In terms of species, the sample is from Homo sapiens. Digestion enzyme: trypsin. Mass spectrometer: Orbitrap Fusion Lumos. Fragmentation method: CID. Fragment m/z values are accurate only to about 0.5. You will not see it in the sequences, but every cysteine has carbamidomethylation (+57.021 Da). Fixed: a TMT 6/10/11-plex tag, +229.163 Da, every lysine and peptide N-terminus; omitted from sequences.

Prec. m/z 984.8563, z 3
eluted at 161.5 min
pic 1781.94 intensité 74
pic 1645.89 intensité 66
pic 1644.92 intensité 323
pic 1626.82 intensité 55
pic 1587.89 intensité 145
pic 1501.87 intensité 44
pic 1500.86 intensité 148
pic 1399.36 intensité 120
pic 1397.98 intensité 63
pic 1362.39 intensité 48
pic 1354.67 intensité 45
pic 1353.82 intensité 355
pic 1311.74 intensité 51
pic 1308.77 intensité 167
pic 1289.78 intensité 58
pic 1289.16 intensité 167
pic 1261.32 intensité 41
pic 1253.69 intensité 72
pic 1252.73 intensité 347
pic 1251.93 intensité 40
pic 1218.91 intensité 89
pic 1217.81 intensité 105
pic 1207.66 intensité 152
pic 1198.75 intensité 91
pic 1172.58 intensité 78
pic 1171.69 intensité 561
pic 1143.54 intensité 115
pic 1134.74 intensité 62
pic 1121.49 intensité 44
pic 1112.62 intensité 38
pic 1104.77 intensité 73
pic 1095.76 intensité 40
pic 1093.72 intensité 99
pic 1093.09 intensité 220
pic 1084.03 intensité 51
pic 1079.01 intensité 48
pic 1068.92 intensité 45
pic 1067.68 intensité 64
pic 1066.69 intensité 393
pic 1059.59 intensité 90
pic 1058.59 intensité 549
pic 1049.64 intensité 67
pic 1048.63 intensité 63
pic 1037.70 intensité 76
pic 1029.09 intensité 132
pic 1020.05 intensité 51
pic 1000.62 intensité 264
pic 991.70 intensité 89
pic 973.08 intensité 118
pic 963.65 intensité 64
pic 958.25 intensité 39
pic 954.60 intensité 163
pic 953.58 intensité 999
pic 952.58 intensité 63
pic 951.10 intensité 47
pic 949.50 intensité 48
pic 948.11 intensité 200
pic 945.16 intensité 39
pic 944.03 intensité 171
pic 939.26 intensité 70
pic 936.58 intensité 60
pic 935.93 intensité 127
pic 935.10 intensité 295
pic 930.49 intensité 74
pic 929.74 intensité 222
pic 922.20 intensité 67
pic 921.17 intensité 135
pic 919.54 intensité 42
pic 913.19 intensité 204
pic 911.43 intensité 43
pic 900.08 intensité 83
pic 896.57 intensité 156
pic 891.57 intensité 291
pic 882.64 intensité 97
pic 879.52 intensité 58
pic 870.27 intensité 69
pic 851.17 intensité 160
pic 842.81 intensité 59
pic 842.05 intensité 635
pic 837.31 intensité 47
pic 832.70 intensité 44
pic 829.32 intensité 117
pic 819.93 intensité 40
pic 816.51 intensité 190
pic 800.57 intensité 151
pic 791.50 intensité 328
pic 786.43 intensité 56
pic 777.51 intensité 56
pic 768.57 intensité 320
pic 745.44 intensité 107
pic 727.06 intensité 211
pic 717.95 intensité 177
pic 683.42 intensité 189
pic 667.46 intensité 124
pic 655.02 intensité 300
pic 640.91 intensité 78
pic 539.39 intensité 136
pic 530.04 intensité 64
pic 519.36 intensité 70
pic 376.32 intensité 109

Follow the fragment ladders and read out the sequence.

Precursor record: m/z 984.8563 | charge 3+ | neutral mass 2951.547 Da.

Start at 19.018 (water plus a proton) and follow the y series from the C-terminus:
y1 376.32: +357.30 = K(+229.16)
y2 539.39: +163.07 = Y
y3 667.46: +128.07 = Q
y4 768.57: +101.11 = T
y5 896.57: +128.00 = Q
y6 953.58: +57.01 = G
y7 1066.69: +113.11 = L/I
y8 1252.73: +186.04 = W
y9 1353.82: +101.09 = T
y10 1500.86: +147.04 = F
y11 1587.89: +87.03 = S
y12 1644.92: +57.03 = G
y13 1781.94: +137.02 = H
From the last y ion up to MH+: 1170.61 = a stretch of undetermined residues

With a proton (1.007) as the starting point, the b ladder from the N-terminus reads:
b 519.36: +518.35 = perhaps C(+57.02) + E, after taking off the terminal +229.16 (order unknown)
b 745.44: +226.08 = perhaps E + P, or L/I + L/I (order unknown)
b 816.51: +71.07 = A
b 1058.59: +242.08 = perhaps E + L/I, or N + Q (order unknown)
b 1171.69: +113.10 = L/I
b 1308.77: +137.08 = H

Result: [518.35 Da][226.08 Da]A[242.08 Da]LHGSFTWLGQTQYK, incomplete where a mass is shown. Any L could be I.

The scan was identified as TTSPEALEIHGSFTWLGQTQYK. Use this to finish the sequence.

- [+229.1629]-TTS: calculated 518.290, observed 518.35
- PE: calculated 226.095, observed 226.08
- LE: calculated 242.127, observed 242.08
Total: 2951.543 Da calculated, 2951.547 Da from the precursor.

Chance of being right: 0.99
Fragment ions:
- 376.32: y1
- 519.36: b3
- 539.39: y2
- 655.02: b10^2
- 667.46: y3
- 683.42: b11^2
- 717.95: b12-H2O^2
- 727.06: b12^2
- 745.44: b5
- 768.57: y4
- 791.50: b13-H2O^2
- 800.57: b13^2
- 816.51: b6
- 842.05: b14-H2O^2
- 851.17: b14^2
- 879.52: y5-NH3
- 882.64: y13-H2O^2
- 891.57: y13^2
- 896.57: y5
- 935.10: b15-H2O^2
- 936.58: y6-NH3
- 944.03: b15^2
- 948.11: y14^2
- 953.58: y6
- 954.60: y6 isotope
- 991.70: b16-H2O^2
- 1000.62: b16^2
- 1020.05: b17-H2O^2
- 1029.09: b17^2
- 1048.63: y7-H2O
- 1049.64: y7-NH3
- 1058.59: b8
- 1059.59: b8 isotope
- 1066.69: y7
- 1067.68: y7 isotope
- 1093.09: b18^2
- 1095.76: y17-H2O^2
- 1104.77: y17^2
- 1134.74: b19-H2O^2
- 1143.54: b19^2
- 1171.69: b9
- 1172.58: b9 isotope
- 1198.75: b20-H2O^2
- 1207.66: b20^2
- 1217.81: y19^2
- 1252.73: y8
- 1253.69: y8 isotope
- 1261.32: y20^2
- 1289.16: b21^2
- 1308.77: b10
- 1311.74: y21^2
- 1353.82: y9
- 1354.67: y9 isotope
- 1500.86: y10
- 1501.87: y10 isotope
- 1587.89: y11
- 1644.92: y12
- 1645.89: y12 isotope
- 1781.94: y13